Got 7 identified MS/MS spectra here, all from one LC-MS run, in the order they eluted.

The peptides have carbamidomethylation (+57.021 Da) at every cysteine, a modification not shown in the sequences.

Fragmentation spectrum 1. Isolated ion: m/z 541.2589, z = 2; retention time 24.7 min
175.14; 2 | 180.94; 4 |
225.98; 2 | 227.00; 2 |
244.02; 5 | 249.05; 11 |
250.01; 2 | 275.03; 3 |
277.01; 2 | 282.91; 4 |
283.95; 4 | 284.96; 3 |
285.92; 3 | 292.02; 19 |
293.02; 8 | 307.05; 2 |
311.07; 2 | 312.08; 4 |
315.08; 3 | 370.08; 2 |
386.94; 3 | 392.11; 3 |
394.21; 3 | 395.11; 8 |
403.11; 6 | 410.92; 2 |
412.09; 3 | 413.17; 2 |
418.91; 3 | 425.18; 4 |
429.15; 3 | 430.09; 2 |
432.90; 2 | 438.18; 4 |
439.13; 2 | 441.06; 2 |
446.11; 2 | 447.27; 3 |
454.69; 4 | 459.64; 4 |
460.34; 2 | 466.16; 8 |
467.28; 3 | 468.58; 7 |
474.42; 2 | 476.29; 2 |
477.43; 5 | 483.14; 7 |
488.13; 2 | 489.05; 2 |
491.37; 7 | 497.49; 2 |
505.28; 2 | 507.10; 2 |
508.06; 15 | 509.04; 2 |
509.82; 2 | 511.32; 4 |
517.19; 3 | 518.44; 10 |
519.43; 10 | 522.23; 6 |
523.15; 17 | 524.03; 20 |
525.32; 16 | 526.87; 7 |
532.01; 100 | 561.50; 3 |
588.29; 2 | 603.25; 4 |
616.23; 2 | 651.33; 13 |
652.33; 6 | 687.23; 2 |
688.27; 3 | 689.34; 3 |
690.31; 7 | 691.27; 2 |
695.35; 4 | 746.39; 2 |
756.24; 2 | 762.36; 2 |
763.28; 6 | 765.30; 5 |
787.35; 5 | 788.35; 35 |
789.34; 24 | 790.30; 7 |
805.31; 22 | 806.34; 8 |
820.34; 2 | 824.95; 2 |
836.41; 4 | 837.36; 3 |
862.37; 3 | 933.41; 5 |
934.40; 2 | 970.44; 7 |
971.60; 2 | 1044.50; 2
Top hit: YIDSHAGYR
Posterior probability: 0.98
Also possible: -
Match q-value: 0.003 | Organism: Thermaerobacillus caldiproteolyticus | Observed mass: 1080.503 Da | Stretches of unproven order: Y1-I2, G7-R9
Assigned peaks:
| m/z | ion |
|---|---|
| 249.05 | a2 |
| 277.01 | b2 |
| 392.11 | b3 |
| 395.11 | y3 |
| 466.16 | y4 |
| 467.28 | y4+i |
| 532.01 | p-H2O²⁺ |
| 603.25 | y5 |
| 616.23 | b5 |
| 687.23 | b6 |
| 690.31 | y6 |
| 691.27 | y6+i |
| 787.35 | y7-H2O |
| 788.35 | y7-NH3 |
| 805.31 | y7 |
| 806.34 | y7+i |

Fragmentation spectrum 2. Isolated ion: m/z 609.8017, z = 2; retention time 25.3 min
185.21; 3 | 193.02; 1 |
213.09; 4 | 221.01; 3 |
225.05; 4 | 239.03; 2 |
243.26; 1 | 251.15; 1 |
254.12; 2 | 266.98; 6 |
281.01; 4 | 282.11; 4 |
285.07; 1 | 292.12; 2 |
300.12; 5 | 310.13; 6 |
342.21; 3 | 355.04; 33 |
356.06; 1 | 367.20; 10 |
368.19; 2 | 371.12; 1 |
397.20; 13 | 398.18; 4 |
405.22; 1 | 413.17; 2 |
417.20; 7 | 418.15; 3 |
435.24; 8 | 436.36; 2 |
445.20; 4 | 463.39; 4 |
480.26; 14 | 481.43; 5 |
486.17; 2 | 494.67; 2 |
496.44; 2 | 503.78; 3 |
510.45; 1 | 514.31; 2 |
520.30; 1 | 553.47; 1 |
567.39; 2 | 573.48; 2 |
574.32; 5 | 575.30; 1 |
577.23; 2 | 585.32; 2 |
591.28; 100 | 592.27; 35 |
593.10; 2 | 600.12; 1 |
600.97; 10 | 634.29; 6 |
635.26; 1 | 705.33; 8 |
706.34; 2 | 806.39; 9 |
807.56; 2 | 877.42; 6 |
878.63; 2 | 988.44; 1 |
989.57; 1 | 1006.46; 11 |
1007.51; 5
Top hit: IVEATANDTER
Posterior probability: 0.99
Also possible: -
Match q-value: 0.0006 | Organism: Thermaerobacillus caldiproteolyticus | Observed mass: 1217.589 Da | Stretches of unproven order: I1-V2, D8-R11
Assigned peaks:
| m/z | ion |
|---|---|
| 185.21 | a2 |
| 213.09 | b2 |
| 342.21 | b3 |
| 503.78 | y9²⁺ |
| 514.31 | b5 |
| 520.30 | y4 |
| 585.32 | b6 |
| 600.97 | p-H2O²⁺ |
| 634.29 | y5 |
| 635.26 | y5+i |
| 705.33 | y6 |
| 706.34 | y6+i |
| 806.39 | y7 |
| 807.56 | y7+i |
| 877.42 | y8 |
| 1006.46 | y9 |
| 1007.51 | y9+i |

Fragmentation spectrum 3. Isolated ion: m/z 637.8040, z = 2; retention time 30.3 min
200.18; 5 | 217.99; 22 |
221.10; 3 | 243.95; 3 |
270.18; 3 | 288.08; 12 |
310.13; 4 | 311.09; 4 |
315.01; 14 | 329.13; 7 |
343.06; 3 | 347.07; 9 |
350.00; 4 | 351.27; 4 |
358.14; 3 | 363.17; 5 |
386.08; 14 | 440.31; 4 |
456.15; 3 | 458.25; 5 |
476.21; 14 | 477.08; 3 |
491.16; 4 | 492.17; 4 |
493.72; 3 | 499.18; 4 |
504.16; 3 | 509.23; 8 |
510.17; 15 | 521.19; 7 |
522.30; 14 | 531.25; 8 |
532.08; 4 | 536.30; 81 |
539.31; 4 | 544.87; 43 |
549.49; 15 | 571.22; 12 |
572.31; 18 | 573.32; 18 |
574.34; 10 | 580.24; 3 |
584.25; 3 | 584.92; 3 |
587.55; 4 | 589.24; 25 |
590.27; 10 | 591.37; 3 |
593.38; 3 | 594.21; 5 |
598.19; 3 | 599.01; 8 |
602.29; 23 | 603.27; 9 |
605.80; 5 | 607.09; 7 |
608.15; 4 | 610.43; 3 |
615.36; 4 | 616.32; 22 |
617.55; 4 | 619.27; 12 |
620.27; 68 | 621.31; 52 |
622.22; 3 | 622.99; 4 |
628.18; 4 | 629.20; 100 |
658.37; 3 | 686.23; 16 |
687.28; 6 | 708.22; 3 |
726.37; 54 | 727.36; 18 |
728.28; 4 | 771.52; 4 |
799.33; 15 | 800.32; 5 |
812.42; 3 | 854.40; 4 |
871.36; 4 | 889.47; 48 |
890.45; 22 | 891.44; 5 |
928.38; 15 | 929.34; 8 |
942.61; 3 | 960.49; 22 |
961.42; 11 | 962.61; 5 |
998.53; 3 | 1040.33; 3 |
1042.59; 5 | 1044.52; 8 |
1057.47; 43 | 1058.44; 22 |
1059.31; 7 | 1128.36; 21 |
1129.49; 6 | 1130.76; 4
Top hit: ADQAYHLEEAK
Posterior probability: 0.99
Also possible: -
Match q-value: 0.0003 | Organism: Thermaerobacillus caldiproteolyticus | Observed mass: 1273.593 Da | Stretches of unproven order: none
Assigned peaks:
| m/z | ion |
|---|---|
| 200.18 | y2-H2O |
| 217.99 | y2 |
| 315.01 | b3 |
| 329.13 | y3-H2O |
| 347.07 | y3 |
| 358.14 | a4 |
| 386.08 | b4 |
| 458.25 | y4-H2O |
| 476.21 | y4 |
| 477.08 | y4+i |
| 531.25 | b5-H2O |
| 544.87 | y9²⁺ |
| 571.22 | y5-H2O |
| 572.31 | y5-NH3 |
| 589.24 | y5 |
| 590.27 | y5+i |
| 602.29 | y10²⁺ |
| 629.20 | p-H2O²⁺ |
| 686.23 | b6 |
| 687.28 | b6+i |
| 726.37 | y6 |
| 727.36 | y6+i |
| 799.33 | b7 |
| 800.32 | b7+i |
| 871.36 | y7-H2O |
| 889.47 | y7 |
| 890.45 | y7+i |
| 928.38 | b8 |
| 929.34 | b8+i |
| 960.49 | y8 |
| 961.42 | y8+i |
| 1040.33 | b9-NH3 |
| 1057.47 | b9 |
| 1058.44 | b9+i |
| 1128.36 | b10 |
| 1129.49 | b10+i |

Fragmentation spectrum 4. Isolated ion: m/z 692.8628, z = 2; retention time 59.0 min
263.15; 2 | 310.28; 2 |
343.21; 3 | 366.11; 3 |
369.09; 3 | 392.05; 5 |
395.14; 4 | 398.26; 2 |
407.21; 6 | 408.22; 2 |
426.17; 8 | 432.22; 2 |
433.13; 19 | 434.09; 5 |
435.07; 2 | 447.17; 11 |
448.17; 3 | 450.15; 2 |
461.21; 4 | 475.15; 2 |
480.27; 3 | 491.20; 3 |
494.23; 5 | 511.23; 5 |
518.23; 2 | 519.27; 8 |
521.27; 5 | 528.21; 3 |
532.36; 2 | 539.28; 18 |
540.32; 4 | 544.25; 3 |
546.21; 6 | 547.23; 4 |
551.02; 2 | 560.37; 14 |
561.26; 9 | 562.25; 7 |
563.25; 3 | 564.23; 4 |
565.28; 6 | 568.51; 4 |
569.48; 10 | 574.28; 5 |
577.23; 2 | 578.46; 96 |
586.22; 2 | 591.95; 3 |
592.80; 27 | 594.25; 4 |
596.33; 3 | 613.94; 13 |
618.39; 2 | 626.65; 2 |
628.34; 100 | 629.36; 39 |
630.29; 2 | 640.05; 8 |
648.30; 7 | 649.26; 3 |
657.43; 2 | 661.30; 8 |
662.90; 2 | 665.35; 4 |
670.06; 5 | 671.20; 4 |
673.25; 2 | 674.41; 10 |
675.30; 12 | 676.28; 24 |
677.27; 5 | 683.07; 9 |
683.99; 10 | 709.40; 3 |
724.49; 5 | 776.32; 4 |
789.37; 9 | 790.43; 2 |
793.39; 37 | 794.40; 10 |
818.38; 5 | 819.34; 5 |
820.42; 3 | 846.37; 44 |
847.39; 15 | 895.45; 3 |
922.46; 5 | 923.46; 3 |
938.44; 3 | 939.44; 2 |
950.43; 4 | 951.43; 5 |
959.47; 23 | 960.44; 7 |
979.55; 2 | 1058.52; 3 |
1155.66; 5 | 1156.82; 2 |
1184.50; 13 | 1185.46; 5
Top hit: TGAPVIGLNDSGGAR
Posterior probability: 0.99
Also possible: -
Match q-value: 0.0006 | Organism: Thermaerobacillus caldiproteolyticus | Observed mass: 1383.711 Da | Stretches of unproven order: T1-G2, S11-R15
Assigned peaks:
| m/z | ion |
|---|---|
| 398.26 | a5 |
| 426.17 | b5 |
| 447.17 | y5 |
| 448.17 | y5+i |
| 521.27 | b6-H2O |
| 539.28 | b6 |
| 540.32 | b6+i |
| 544.25 | y6-H2O |
| 562.25 | y6 |
| 563.25 | y6+i |
| 569.48 | y12-H2O²⁺ |
| 578.46 | y12²⁺ |
| 596.33 | b7 |
| 613.94 | y13²⁺ |
| 676.28 | y7 |
| 677.27 | y7+i |
| 683.99 | p-H2O²⁺ |
| 709.40 | b8 |
| 789.37 | y8 |
| 790.43 | y8+i |
| 846.37 | y9 |
| 847.39 | y9+i |
| 938.44 | b10 |
| 939.44 | b10+i |
| 959.47 | y10 |
| 960.44 | y10+i |
| 1058.52 | y11 |
| 1155.66 | y12 |
| 1156.82 | y12+i |

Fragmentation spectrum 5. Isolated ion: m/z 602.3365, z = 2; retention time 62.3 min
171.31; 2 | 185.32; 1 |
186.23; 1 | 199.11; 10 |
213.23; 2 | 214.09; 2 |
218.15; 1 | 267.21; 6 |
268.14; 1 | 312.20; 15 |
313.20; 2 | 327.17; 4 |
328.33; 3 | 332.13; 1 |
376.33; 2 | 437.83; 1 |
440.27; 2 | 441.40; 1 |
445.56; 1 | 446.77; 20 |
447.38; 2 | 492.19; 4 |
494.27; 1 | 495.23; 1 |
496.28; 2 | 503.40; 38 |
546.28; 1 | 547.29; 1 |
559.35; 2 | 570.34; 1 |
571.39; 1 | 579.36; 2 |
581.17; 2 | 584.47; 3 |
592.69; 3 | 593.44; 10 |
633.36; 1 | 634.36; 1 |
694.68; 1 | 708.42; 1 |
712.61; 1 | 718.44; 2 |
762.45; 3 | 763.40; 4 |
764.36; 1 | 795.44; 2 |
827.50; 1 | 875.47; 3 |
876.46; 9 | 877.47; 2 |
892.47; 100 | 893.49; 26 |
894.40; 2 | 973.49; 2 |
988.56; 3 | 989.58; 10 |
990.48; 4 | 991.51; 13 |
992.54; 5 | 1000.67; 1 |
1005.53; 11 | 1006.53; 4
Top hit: VVIPSTPYEAK
Posterior probability: 0.99
Also possible: -
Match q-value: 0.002 | Organism: Thermaerobacillus caldiproteolyticus | Observed mass: 1202.658 Da | Stretches of unproven order: P4-S5, T6-K11
Assigned peaks:
| m/z | ion |
|---|---|
| 171.31 | a2 |
| 199.11 | b2 |
| 312.20 | b3 |
| 446.77 | y8²⁺ |
| 492.19 | y4-H2O |
| 496.28 | b5 |
| 503.40 | y9²⁺ |
| 593.44 | p-H2O²⁺ |
| 875.47 | y8-NH3 |
| 892.47 | y8 |
| 893.49 | y8+i |
| 988.56 | y9-NH3 |
| 1005.53 | y9 |
| 1006.53 | y9+i |

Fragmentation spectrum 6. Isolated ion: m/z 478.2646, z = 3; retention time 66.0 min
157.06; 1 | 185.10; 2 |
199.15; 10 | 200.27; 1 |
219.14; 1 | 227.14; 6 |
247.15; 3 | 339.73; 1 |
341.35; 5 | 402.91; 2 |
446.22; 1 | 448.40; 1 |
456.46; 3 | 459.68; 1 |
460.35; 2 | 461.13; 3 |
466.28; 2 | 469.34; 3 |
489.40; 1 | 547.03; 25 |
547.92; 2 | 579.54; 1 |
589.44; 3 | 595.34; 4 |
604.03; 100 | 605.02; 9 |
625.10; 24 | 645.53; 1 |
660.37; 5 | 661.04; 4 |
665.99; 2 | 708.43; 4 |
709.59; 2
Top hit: IINPTTDVFEKR
Posterior probability: 0.90
Also possible: -
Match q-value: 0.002 | Organism: Thermaerobacillus caldiproteolyticus | Observed mass: 1431.772 Da | Stretches of unproven order: P4-R12
Assigned peaks:
| m/z | ion |
|---|---|
| 199.15 | a2 |
| 227.14 | b2 |
| 341.35 | b3 |
| 547.03 | y9²⁺ |
| 604.03 | y10²⁺ |

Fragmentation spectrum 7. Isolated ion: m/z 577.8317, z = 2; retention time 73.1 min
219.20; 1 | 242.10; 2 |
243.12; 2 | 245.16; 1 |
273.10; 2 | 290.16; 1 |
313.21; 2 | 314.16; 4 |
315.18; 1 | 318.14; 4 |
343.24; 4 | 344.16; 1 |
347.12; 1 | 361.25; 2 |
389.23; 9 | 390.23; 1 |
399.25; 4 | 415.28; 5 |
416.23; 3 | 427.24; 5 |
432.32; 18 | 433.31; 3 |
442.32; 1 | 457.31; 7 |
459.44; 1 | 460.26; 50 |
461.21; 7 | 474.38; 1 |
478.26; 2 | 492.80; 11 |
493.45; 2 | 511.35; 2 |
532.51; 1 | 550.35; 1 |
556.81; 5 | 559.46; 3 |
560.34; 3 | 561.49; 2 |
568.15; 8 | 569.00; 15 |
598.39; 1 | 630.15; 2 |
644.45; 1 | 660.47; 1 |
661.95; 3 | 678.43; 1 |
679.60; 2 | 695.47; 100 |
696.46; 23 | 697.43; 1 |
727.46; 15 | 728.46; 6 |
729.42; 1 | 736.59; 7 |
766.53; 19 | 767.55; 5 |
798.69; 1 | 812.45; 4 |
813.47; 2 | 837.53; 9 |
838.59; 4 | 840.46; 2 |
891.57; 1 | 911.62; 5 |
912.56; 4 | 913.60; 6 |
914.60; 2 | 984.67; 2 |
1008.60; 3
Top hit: GLFAAPSPAPVK
Posterior probability: 0.99
Also possible: -
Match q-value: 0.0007 | Organism: Thermaerobacillus caldiproteolyticus | Observed mass: 1153.649 Da | Stretches of unproven order: G1-L2, P6-S7, P8-A9, P10-V11
Assigned peaks:
| m/z | ion |
|---|---|
| 318.14 | b3 |
| 343.24 | y3 |
| 389.23 | b4 |
| 390.23 | b4+i |
| 432.32 | a5 |
| 460.26 | b5 |
| 461.21 | b5+i |
| 492.80 | y10²⁺ |
| 511.35 | y5 |
| 569.00 | p-H2O²⁺ |
| 695.47 | y7 |
| 696.46 | y7+i |
| 766.53 | y8 |
| 767.55 | y8+i |
| 812.45 | b9 |
| 813.47 | b9+i |
| 837.53 | y9 |
| 838.59 | y9+i |
| 1008.60 | b11 |

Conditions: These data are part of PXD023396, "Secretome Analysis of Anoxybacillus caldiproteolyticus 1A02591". Sample origin: Thermaerobacillus caldiproteolyticus. Secreted proteases of a thermophilic deep-sea hydrothermal vent bacterium were surveyed to understand its role in organic nitrogen degradation. The strain was grown in casein medium and the culture supernatant proteome was analysed in a single run. Culture supernatant after 12 h at 55°C in casein medium; proteins precipitated with TCA/acetone, denatured in guanidine-HCl, reduced, alkylated, trypsin digested, ZipTip C18 desalted; LC-MS/MS on LTQ Orbitrap Elite. Recorded for this sample: strain: 1A02591; material: culture supernatant (secretome); medium: casein medium (0.3% casein, 0.2% yeast extract, artificial seawater, pH 7.5); time: 12 h growth at 55°C; extract: TCA/acetone precipitated proteins, trypsin digest; genome: JAEILW000000000. Protein cleavage by trypsin. Instrument: LTQ Orbitrap Elite, CID. The fragment scans are low resolution (about ±0.5 m/z).